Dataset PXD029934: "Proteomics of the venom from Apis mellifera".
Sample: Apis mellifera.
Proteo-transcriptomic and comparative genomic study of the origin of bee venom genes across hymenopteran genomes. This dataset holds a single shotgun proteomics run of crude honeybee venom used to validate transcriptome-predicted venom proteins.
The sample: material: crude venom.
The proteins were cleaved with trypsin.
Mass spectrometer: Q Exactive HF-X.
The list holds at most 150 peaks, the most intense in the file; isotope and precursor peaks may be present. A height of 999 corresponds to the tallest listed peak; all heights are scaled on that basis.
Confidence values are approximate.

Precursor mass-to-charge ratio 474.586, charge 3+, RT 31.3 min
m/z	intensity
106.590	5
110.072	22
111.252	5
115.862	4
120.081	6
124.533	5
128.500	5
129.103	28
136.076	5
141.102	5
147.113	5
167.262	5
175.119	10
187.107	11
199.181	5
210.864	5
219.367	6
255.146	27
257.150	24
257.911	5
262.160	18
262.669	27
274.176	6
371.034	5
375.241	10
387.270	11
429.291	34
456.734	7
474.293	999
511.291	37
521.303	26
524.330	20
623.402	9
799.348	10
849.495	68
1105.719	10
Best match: DDKDVPEVHVIR - 0.90
Modified residues: none
Formula: C61H100N18O21
Monoisotopic mass: 1420.7310 Da
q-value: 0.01
Marked peaks: 110.072: imm(H); 175.119: y1; 262.669: y4++; 387.270: y3; 524.330: y4; 623.402: y5; 799.348: b7; 849.495: y7